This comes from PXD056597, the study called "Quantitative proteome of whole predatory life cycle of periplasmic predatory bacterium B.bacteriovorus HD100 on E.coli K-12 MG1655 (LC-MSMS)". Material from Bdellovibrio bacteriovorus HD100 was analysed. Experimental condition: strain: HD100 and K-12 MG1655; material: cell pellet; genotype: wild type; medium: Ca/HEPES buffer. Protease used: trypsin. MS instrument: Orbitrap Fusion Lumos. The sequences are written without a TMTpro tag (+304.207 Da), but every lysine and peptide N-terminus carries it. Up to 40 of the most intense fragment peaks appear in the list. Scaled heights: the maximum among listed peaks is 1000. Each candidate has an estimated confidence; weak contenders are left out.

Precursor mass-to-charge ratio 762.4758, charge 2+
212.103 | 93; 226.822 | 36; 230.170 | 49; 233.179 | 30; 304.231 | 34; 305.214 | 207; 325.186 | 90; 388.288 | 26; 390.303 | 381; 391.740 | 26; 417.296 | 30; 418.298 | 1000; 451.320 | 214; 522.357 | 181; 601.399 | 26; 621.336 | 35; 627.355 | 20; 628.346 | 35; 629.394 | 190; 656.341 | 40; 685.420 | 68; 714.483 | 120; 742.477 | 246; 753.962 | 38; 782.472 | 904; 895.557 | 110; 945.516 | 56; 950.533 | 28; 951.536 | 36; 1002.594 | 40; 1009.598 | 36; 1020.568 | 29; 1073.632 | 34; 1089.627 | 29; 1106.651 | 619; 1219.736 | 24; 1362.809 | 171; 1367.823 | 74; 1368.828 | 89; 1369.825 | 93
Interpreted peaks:
mz,ion
451.320,y1
522.357,y2
685.420,y3
782.472,y4
391.740,y4 2+
895.557,y5
1009.598,y6
1106.651,y7
418.298,b1
629.394,b3
742.477,b4
1002.594,b6
1073.632,b7
1089.627,y7-NH3
390.303,a1
601.399,a3
714.483,a4
753.962,p-NH3 2+
212.103,int. PN
325.186,int. PNL
656.341,int. PNLPYA
305.214,intact tag
Sequences that fit:
1) LPNLPYAK (confidence 99%)
PTMs: only the fixed ones; Formula: C60[13C]14H120N12[15N]4O17; Error: +0.1 ppm; Cleavages seen: 7 of 7; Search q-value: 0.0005; Neutral mass: 1522.937 Da; Residues the ladder does not order: none